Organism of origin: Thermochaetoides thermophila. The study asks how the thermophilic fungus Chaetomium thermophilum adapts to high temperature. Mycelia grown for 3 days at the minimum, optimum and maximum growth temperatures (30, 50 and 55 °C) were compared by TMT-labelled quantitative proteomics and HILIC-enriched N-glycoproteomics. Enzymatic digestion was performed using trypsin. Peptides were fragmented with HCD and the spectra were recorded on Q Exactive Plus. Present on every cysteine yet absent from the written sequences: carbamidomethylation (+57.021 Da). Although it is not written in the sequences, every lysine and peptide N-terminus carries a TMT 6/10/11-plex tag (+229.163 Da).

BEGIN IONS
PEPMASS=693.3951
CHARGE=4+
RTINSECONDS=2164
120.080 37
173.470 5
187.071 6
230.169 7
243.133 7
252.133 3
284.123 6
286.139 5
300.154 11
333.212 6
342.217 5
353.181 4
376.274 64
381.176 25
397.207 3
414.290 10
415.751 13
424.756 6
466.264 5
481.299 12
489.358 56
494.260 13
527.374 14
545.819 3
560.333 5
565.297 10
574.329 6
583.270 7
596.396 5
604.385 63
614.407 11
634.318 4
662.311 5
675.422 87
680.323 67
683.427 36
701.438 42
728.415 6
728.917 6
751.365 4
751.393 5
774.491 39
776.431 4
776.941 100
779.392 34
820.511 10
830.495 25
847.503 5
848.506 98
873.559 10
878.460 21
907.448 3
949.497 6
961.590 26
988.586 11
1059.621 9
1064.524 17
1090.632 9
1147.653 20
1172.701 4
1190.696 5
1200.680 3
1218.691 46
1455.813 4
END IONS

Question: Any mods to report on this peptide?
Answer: No, none.

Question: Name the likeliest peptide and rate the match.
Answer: AILSSFIEGAPPGELADVVADIK
Confidence in the match: firm
Competing matches: -

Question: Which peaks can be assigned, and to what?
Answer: imm F at 120.080; internal EG at 187.071; tag ion at 230.169; internal IE at 243.133; internal PPG at 252.133; internal PGE at 284.123; internal ADV at 286.139; internal IEG at 300.154; y1+ at 376.274; internal PPGE at 381.176; internal PGEL at 397.207; b2+ at 414.290; y2+ at 489.358; internal PPGEL at 494.260; b3+ at 527.374; internal PPGELA at 565.297; internal PGELAD at 583.270; b4-H2O+ at 596.396; y3+ at 604.385; b4+ at 614.407; y4+ at 675.422; b5-H2O+ at 683.427; b5+ at 701.438; y12++ at 728.415; y12++ iso1 at 728.917; y5+ at 774.491; y13++ at 776.941; a6+ at 820.511; b6-H2O+ at 830.495; b6+ at 848.506; y6+ at 873.559; b7+ at 961.590; y7+ at 988.586; y8+ at 1059.621; b8+ at 1090.632; b9+ at 1147.653; y9+ at 1172.701; a10+ at 1190.696; b10-H2O+ at 1200.680; b10+ at 1218.691; y12+ at 1455.813

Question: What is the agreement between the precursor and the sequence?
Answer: The m/z should be 693.3965 in theory, so the error is -2.1 ppm.

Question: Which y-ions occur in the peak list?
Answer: y1, y2, y3, y4, y5, y6, y7, y8, y9, y12 and y13.